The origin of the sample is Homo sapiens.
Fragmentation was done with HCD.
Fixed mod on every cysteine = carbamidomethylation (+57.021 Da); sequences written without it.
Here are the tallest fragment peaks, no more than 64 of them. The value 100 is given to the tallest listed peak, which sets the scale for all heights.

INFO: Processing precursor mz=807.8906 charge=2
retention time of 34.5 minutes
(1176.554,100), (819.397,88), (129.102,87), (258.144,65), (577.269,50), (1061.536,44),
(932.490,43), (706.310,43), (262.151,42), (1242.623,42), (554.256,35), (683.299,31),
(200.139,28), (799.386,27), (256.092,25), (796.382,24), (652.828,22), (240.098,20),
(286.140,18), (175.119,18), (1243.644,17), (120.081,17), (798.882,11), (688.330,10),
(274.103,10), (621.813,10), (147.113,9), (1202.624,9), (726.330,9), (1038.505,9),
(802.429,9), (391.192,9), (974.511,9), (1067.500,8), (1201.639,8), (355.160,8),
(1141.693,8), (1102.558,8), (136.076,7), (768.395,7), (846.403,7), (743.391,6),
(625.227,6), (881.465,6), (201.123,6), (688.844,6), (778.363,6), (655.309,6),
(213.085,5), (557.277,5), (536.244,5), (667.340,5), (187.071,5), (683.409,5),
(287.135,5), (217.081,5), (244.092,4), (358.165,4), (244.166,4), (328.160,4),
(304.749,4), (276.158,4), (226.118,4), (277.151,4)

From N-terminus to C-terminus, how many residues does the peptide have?
Peptide length = 13 residues.

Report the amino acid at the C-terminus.
Arginine [R].

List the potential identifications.
[Gln->pyro-Glu]-QQAKDEILEWESR
Posterior probability: 99%

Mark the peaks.
y(9) 1176.55 | y(6) 819.40 | y(4) 577.27 | y(8) 1061.54 | y(7) 932.49 | y(5) 706.31 | y(2) 262.15 | b(5) 554.26 | b(6) 683.30 | int AK 200.14 | precursor-17^2+ 799.39 | b(7) 796.38 | y(10)^2+ 652.83 | b(2) 240.10 | y(1) 175.12 | precursor-18^2+ 798.88 | b(9) 1038.51 | y(3) 391.19 | b(7)-18 778.36 | b(5)-18 536.24 | int ES 217.08